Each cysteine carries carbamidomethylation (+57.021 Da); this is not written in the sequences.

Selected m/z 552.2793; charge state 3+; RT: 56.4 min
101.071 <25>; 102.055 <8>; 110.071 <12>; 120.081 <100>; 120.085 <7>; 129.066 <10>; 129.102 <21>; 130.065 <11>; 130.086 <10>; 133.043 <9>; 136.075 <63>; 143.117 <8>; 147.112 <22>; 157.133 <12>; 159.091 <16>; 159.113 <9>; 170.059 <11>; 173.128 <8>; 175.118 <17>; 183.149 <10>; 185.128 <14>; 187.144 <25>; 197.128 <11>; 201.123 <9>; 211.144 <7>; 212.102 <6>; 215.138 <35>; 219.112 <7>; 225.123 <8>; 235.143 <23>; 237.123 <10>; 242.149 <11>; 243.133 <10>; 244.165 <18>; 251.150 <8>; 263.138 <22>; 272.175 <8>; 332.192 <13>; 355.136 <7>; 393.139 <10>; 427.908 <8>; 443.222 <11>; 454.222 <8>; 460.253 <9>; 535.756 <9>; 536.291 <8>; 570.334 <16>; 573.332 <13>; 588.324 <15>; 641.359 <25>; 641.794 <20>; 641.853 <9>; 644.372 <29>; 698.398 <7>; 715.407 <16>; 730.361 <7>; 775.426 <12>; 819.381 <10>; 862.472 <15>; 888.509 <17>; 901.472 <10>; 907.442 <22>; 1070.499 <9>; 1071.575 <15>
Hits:
1. EIIQTYGFDHLYR, probability 0.90
Mods: none | Elemental formula: C77H111N19O22 | From protein: Vacuolar protein sorting-associated protein 33A-like (LOC116294063, A0A6P8HQR9) | Measured neutral mass: 1653.816 Da | Order not fixed by the main ion series: E1-I2, I3-T5, G7-D9, H10-Y12
Peak labels: 120.081 imm. F; 136.075 imm. Y; 215.138 a(2); 101.071 imm. Q; 907.442 y(7); 641.794 y(10)-NH3++; 175.118 y(1); 588.324 y(4); 110.071 imm. H; 243.133 b(2); 535.756 y(8)++; 1070.499 y(8); 102.055 a(1); 225.123 b(2)-H2O; 454.222 y(7)++

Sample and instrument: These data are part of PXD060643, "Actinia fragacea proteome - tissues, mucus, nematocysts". Sample: Actinia fragacea. Proteolytic enzyme: trypsin. Spectra from Q Exactive HF.